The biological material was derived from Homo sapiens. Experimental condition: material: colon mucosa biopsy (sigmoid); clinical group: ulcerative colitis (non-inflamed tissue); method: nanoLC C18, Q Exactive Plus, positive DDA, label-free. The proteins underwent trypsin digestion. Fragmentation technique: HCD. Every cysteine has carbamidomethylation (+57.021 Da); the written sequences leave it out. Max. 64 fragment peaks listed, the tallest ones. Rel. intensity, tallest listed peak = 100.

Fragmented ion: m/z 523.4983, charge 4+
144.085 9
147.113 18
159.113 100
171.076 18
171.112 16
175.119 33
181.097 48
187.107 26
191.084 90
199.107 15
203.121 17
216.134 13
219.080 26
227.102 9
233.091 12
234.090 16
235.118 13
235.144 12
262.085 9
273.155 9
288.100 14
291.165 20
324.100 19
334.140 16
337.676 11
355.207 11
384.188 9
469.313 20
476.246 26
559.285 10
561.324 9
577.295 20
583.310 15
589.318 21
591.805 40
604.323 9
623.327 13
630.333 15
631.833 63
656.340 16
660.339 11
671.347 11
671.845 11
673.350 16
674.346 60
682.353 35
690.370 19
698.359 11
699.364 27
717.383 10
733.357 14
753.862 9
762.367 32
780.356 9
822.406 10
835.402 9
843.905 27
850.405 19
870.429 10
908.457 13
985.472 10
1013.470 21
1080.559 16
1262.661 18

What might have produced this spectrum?
SMSVYCTPTRPHPTGQGSK [very strong, 99%]

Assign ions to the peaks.
y1 (147.11); SV-CO internal (159.11); TP-CO internal (171.11); TP-H2O internal (181.10); SV internal (187.11); a2 (191.08); TP internal (199.11); y2-H2O (216.13); b2 (219.08); CT-CO internal (234.09); PH internal (235.12); CT internal (262.09); y3-H2O (273.16); b3-H2O (288.10); y3 (291.17); YC internal (324.10); y7^2 (337.68); PTR internal (355.21); PTGQ internal (384.19); y5 (476.25); y6-H2O (559.29); y6 (577.30); y11^2 (583.31); PTRPH internal (589.32); y12-NH3^2 (623.33); y12^2 (631.83); y7-H2O (656.34); y13-H2O^2 (673.35); y7 (674.35); y13^2 (682.35); y14-NH3^2 (753.86); y14^2 (762.37); y15^2 (843.91); y9 (908.46); y12 (1262.66)

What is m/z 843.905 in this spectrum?
m/z 843.905 is identified as y15^2, representing the last 15 residues (YCTPTRPHPTGQGSK), charge 2+.